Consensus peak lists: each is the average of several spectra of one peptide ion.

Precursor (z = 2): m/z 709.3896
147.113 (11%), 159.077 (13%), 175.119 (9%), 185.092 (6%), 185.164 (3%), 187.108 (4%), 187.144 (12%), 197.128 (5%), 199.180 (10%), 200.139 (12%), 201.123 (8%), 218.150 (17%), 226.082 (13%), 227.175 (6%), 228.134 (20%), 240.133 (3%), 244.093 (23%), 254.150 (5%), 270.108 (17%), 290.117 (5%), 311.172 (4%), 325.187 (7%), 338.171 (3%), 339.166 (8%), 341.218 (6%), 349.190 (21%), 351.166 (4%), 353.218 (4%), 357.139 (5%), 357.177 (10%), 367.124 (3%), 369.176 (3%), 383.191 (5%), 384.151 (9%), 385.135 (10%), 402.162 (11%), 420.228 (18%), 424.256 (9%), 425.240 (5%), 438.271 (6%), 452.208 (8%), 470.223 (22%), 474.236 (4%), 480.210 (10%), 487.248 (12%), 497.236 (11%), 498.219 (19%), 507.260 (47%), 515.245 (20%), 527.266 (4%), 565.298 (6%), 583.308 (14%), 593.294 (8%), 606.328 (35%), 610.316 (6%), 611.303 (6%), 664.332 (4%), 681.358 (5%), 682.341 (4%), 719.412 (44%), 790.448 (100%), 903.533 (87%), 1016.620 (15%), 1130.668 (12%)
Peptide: GTENLLALVSAMAK
Confidence: 0.99
Modifications: none; Protein's organism: Escherichia coli; Order not fixed by the main ion series: G1-T2
Interpreted peaks: {"y1": 147.11, "y2": 218.15, "y3": 349.19, "y4": 420.23, "y5": 507.26, "y6": 606.33, "y7": 719.41, "y8": 790.45, "y9": 903.53, "y10": 1016.62, "y11": 1130.67, "b2": 159.08, "b4": 402.16, "b5": 515.25, "y2-18": 200.14, "y2-17": 201.12, "b3-18": 270.11, "b4-18": 384.15, "b4-17": 385.14, "b5-18": 497.24, "b5-17": 498.22, "b6-18": 610.32, "b6-17": 611.30, "b7-18": 681.36, "b7-17": 682.34, "a5": 487.25, "internal-VS": 187.11, "internal-LL-28": 199.18, "internal-EN-18": 226.08, "internal-LL": 227.18, "internal-NL": 228.13, "internal-EN": 244.09, "internal-SAM": 290.12, "internal-ENL-18": 339.17, "internal-NLL": 341.22, "internal-ENL": 357.18}

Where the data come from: The biological source of the sample is Escherichia coli. Peptide fragmentation: HCD.